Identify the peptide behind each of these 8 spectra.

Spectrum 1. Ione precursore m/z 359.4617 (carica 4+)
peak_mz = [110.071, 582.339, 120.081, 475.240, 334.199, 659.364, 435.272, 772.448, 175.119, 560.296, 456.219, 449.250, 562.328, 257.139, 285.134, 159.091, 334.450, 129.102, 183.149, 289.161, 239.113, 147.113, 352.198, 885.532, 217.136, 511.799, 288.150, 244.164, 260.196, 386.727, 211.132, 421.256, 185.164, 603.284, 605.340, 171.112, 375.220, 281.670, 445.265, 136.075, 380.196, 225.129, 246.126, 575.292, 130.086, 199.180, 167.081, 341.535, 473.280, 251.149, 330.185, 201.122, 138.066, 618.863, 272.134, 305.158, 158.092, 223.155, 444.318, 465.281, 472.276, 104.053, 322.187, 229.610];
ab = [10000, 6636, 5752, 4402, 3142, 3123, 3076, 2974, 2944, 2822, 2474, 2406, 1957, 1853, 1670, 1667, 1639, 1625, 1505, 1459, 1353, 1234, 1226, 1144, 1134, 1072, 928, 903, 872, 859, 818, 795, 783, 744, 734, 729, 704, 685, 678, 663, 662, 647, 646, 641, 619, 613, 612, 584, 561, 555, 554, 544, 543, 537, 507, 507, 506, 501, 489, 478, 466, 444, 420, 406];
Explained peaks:
immonium H 110.07
y1-H2O+ 129.10
y1-NH3+ 130.09
y1+ 147.11
a2+ 171.11
y2+ 244.16
y9++++ 281.67
y5++ 330.19
y11++++ 334.20
y11++++ isotope 334.45
y8+++ 341.54
int. ITH 352.20
y9+++ 375.22
y6++ 386.73
y11+++ 445.27
int. PITH 449.25
int. ITHI 465.28
y8++ 511.80
y4+ 560.30
y9++ 562.33
y10++ 618.86
y5+ 659.36
y6+ 772.45
y7+ 885.53
Peptide: TPITHILVC[Carbamidomethyl]RPK - 0.99
Source protein: Polycomb protein Suz12 (Suz12, Q80U70)
Neutral mass: 1433.818 Da

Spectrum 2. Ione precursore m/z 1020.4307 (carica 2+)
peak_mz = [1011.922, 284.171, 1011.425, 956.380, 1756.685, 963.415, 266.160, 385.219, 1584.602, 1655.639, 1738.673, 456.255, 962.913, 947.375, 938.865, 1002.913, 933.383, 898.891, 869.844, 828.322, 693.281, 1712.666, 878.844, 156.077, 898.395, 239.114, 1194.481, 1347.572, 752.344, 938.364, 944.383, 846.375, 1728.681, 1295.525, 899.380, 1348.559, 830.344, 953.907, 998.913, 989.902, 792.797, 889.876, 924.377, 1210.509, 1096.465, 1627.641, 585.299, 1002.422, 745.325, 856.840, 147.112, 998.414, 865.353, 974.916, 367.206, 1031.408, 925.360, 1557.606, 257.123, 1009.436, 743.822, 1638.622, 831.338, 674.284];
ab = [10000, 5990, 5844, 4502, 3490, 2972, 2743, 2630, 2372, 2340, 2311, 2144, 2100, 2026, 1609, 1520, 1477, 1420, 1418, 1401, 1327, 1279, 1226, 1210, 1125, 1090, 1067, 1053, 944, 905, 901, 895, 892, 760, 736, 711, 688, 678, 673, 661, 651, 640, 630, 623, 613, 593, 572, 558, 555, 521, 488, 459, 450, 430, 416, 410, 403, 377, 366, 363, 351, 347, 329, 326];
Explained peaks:
y1+ 147.11
int. TH 239.11
y2-H2O+ 266.16
y2+ 284.17
y3-H2O+ 367.21
y3+ 385.22
y4+ 456.26
y5+ 585.30
y11++ 674.28
b5+ 693.28
y12-NH3++ 743.82
y6+ 745.33
y12++ 752.34
b12++ 792.80
b13++ 828.32
b6+ 830.34
b6+ isotope 831.34
y7+ 846.38
b14-H2O++ 869.84
b14++ 878.84
y14-NH3++ 889.88
y14++ 898.40
y14++ isotope 898.89
y14++ 2nd isotope 899.38
b15-H2O++ 938.36
b15-NH3++ 938.87
b7+ 944.38
b15++ 947.38
y15-H2O++ 953.91
y15++ 962.91
y15++ isotope 963.42
y8+ 1009.44
precursor-H2O++ 1011.43
precursor-NH3++ 1011.92
b8+ 1031.41
y9+ 1096.47
b9+ 1194.48
y10+ 1210.51
b10+ 1295.53
y11+ 1347.57
y11+ isotope 1348.56
b12+ 1584.60
a13+ 1627.64
b13-NH3+ 1638.62
b13+ 1655.64
a14+ 1728.68
b14-H2O+ 1738.67
b14+ 1756.69
Peptide: DEYERHNSYTC[Carbamidomethyl]EATHK - 0.99
Source protein: Immunoglobulin kappa constant (Igkc, P01837)
Neutral mass: 2038.847 Da

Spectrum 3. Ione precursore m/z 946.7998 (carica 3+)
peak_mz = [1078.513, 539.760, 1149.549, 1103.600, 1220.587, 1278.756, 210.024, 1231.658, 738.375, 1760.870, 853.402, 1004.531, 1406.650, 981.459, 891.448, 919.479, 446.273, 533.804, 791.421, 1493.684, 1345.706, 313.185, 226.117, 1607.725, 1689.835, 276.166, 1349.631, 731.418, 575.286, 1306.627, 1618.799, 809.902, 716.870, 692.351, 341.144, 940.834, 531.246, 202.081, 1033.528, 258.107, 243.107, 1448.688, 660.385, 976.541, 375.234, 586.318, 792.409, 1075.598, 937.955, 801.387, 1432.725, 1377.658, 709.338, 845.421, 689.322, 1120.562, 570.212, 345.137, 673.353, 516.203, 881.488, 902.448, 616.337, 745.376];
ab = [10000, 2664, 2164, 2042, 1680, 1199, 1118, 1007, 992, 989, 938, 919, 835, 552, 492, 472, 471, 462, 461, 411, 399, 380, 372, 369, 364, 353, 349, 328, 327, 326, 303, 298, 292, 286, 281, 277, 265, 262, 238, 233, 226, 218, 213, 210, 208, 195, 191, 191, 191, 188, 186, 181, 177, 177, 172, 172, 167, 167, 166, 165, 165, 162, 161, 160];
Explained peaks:
int. NS 202.08
int. QP 226.12
int. QN 243.11
int. GEA 258.11
y2+ 276.17
b3+ 313.19
int. PQD 341.14
int. SGEA 345.14
y3+ 375.23
y4+ 446.27
y9-NH3++ 531.25
y9++ 539.76
b11++ 616.34
b6+ 660.39
b12++ 673.35
int. PLHAC[Carbamidomethyl]L 692.35
b13++ 716.87
b7+ 731.42
y6+ 738.38
b14++ 745.38
b15-NH3++ 801.39
b15++ 809.90
b16++ 845.42
y7+ 853.40
b8+ 891.45
a9+ 976.54
y8+ 981.46
b9+ 1004.53
a10+ 1075.60
y9+ 1078.51
b10+ 1103.60
y10+ 1149.55
y11+ 1220.59
b11+ 1231.66
b12+ 1345.71
y12+ 1349.63
y13+ 1406.65
b13+ 1432.73
y14+ 1493.68
y15+ 1607.73
b15+ 1618.80
b16+ 1689.84
b17+ 1760.87
Peptide: LAQPLHAC[Carbamidomethyl]LVQNSGEAAPQDYEAVTR - 0.99
Source protein: Separin (Espl1, P60330)
Neutral mass: 2837.378 Da

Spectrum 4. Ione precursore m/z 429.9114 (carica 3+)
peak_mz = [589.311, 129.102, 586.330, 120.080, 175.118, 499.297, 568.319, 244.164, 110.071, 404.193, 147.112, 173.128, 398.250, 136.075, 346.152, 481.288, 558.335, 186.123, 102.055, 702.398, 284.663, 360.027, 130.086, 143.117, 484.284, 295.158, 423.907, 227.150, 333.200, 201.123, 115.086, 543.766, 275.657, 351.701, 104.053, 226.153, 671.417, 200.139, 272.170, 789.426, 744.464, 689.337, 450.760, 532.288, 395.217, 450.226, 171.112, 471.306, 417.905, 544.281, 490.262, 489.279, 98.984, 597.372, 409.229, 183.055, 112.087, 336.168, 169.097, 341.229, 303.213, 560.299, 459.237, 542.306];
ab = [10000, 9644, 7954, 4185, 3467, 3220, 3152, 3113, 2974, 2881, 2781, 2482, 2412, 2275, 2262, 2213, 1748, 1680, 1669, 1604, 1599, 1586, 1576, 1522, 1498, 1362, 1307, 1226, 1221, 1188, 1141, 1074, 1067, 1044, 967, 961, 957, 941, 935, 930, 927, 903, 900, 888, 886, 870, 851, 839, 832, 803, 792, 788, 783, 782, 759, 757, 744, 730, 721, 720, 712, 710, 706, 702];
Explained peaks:
immonium R-NH3 112.09
y1-H2O+ 129.10
y1-NH3+ 130.09
int. LG-CO 143.12
y1+ 147.11
int. LG 171.11
int. SI-CO 173.13
int. GK 186.12
int. SI 201.12
y2-H2O+ 226.15
y2+ 244.16
b6-H2O++ 284.66
y5++ 295.16
b3+ 341.23
int. GKC[Carbamidomethyl] 346.15
y6++ 351.70
y7++ 395.22
b4+ 398.25
y3+ 404.19
precursor-H2O+++ 423.91
int. IGKC[Carbamidomethyl] 459.24
a5+ 471.31
b5-H2O+ 481.29
b5+ 499.30
y4+ 532.29
a6+ 558.34
b6-H2O+ 568.32
b6+ 586.33
y5+ 589.31
y6+ 702.40
y7+ 789.43
Peptide: RALGTSIGKC[Carbamidomethyl]PK - 0.99
Source protein: Crooked neck-like protein 1 (Crnkl1, P63154)
Neutral mass: 1286.712 Da

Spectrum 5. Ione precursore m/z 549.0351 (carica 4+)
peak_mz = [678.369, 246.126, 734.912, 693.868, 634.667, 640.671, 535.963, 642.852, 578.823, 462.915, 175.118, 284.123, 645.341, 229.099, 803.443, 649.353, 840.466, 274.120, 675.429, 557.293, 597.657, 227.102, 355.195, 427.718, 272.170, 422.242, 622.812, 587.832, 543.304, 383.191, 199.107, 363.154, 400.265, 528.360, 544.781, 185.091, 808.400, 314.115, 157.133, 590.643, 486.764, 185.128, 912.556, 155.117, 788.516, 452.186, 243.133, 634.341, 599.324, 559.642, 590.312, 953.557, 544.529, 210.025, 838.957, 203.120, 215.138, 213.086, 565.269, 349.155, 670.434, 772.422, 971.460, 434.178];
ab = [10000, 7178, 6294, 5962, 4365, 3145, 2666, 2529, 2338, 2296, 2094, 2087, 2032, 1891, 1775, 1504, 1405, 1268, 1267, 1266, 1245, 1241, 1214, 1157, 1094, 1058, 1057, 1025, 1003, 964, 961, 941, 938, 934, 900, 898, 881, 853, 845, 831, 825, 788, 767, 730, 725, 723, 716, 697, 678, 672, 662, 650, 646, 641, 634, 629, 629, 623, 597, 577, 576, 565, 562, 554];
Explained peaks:
int. LA-CO 157.13
y1+ 175.12
int. LA 185.13
y5+++ 215.14
int. LE 243.13
a2+ 246.13
b2+ 274.12
b6++ 363.15
y7++ 422.24
int. ENAH 452.19
y8++ 486.76
y14+++ 535.96
y9++ 543.30
precursor-H2O++++ 544.53
precursor-NH3++++ 544.78
y15+++ 559.64
y10++ 578.82
y16+++ 597.66
y11-NH3++ 634.34
y17+++ 640.67
y11++ 642.85
y12++ 678.37
y13++ 734.91
y14++ 803.44
y15++ 838.96
Peptide: C[Carbamidomethyl]LENAHLAQALEAERQALR - 0.99
Source protein: Myosin phosphatase Rho-interacting protein (Mprip, P97434)
Neutral mass: 2192.111 Da

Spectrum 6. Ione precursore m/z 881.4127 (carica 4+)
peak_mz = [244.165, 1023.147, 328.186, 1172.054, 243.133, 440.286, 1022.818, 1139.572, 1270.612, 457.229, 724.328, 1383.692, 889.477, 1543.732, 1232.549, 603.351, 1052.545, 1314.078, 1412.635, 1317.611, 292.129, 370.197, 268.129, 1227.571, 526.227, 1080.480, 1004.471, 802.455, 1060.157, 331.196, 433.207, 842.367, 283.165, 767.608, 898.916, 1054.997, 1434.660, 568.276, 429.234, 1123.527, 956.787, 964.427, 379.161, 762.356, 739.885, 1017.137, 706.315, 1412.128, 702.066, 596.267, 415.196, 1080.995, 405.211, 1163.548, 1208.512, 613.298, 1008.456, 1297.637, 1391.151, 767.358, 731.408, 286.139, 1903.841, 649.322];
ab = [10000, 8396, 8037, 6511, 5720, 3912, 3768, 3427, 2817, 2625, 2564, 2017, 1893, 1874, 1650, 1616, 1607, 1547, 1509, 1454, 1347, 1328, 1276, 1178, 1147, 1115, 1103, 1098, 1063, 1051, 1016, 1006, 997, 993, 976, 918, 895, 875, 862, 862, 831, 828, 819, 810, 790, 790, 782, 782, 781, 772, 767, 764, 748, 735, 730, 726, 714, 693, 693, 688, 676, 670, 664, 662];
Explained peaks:
int. LE 243.13
y2+ 244.17
int. PTS-H2O 268.13
int. PTS 286.14
int. YQ 292.13
b3+ 328.19
a4+ 429.23
int. PTSF 433.21
y4+ 440.29
b4+ 457.23
int. SFYQ 526.23
int. PTSFY 596.27
y5+ 603.35
int. PTSFYQ 724.33
y6+ 731.41
y7+ 802.46
y8+ 889.48
y25+++ 956.79
y18++ 1004.47
y27+++ 1022.82
y27+++ isotope 1023.15
y9+ 1052.55
y19++ 1055.00
y20++ 1123.53
y10+ 1139.57
y21++ 1172.05
y11+ 1270.61
y12+ 1383.69
y24++ 1391.15
y25++ 1434.66
y13+ 1543.73
Peptide: DVLEPTSFYQPHTAQAGHC[Carbamidomethyl]LMSYSAQYPVPK - 0.99
Source protein: Mitochondrial nucleoid-associated protein 1 (Mtnap1, Q6PIX9)
Neutral mass: 3521.622 Da

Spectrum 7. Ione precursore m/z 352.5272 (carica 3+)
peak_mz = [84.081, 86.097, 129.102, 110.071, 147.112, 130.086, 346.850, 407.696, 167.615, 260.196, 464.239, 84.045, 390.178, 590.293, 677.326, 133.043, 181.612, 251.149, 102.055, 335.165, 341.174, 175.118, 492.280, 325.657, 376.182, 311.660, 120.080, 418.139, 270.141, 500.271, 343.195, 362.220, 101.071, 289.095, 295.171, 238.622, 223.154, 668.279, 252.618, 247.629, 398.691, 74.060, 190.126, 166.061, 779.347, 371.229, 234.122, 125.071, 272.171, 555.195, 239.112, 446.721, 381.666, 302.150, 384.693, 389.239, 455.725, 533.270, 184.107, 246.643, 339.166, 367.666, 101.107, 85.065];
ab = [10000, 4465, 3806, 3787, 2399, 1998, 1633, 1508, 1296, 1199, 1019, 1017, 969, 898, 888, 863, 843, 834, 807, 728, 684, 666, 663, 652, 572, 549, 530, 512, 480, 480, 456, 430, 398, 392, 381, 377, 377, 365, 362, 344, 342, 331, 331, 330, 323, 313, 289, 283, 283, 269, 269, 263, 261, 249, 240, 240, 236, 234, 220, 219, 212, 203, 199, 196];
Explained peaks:
y1++ 74.06
immonium E-H2O 84.05
immonium K-NH3 84.08
immonium L/I 86.10
immonium Q 101.07
a1+ 101.11
immonium E 102.06
immonium H 110.07
y1-H2O+ 129.10
y1-NH3+ 130.09
immonium C(cam) 133.04
y1+ 147.11
b3-NH3++ 181.61
b3++ 190.13
int. LH-CO 223.15
int. LH 251.15
y2+ 260.20
b4++ 270.14
int. C[Carbamidomethyl]Q 289.10
b5-NH3++ 325.66
y5++ 339.17
precursor-NH3+++ 346.85
b3-NH3+ 362.22
y3-H2O+ 371.23
y3+ 389.24
b6-NH3++ 390.18
b6++ 398.69
y6++ 407.70
int. C[Carbamidomethyl]QE 418.14
b7-NH3++ 446.72
y7-NH3++ 455.73
y7++ 464.24
y4-NH3+ 500.27
int. HC[Carbamidomethyl]QE 555.20
y5+ 677.33
b6-NH3+ 779.35
Peptide: KLHC[Carbamidomethyl]QELK - 0.99
Source protein: Guanine nucleotide-binding protein-like 3 (Gnl3, Q8CI11)
Neutral mass: 1054.560 Da

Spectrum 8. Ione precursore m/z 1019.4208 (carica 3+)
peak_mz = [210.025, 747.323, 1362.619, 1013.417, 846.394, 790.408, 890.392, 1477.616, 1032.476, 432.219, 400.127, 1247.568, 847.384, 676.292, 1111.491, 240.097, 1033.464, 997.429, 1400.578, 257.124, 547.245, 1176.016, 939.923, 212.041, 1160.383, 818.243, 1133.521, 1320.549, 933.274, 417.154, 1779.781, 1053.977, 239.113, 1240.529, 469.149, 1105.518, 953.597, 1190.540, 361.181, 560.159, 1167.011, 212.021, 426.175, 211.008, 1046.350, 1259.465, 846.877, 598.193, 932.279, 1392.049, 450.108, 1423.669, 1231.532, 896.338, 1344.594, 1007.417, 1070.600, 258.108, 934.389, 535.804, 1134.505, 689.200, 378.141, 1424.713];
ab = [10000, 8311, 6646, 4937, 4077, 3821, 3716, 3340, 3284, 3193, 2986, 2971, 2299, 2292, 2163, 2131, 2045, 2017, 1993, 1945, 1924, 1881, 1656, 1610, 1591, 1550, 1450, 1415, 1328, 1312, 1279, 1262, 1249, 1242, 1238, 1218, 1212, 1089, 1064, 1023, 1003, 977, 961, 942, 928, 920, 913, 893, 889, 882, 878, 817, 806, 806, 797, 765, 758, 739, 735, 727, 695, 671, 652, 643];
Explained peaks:
b2-H2O+ 239.11
b2-NH3+ 240.10
b2+ 257.12
int. AGE 258.11
y3+ 361.18
b3-NH3+ 400.13
b3+ 417.15
y4+ 432.22
int. C[Carbamidomethyl]C[Carbamidomethyl]E 450.11
y5+ 547.25
b4-NH3+ 560.16
y6+ 676.29
b5-NH3+ 689.20
y7+ 747.32
b6-NH3+ 818.24
y8+ 846.39
y16++ 846.88
y8+ isotope 847.38
y17++ 890.39
b15-H2O++ 896.34
b7-H2O+ 932.28
b7-NH3+ 933.27
y18++ 939.92
y19++ 997.43
precursor-H2O+++ 1013.42
y9+ 1032.48
y9+ isotope 1033.46
b8-NH3+ 1046.35
y20++ 1053.98
y21++ 1111.49
y10+ 1133.52
b9-H2O+ 1160.38
y22-H2O++ 1167.01
y22++ 1176.02
y11+ 1190.54
y23-H2O++ 1231.53
y23++ 1240.53
y12+ 1247.57
b10-H2O+ 1259.47
y24++ 1320.55
y13-H2O+ 1344.59
y25-NH3++ 1392.05
y25++ 1400.58
y14+ 1477.62
y17+ 1779.78
Peptide: QQC[Carbamidomethyl]C[Carbamidomethyl]EEDLDVSSKDDGGTWVAEDAGER - 0.99
Source protein: G patch domain-containing protein 4 (Gpatch4, Q3TFK5)
Neutral mass: 3055.241 Da

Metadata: The origin of the sample is Mus musculus. Data acquired on Q Exactive Plus.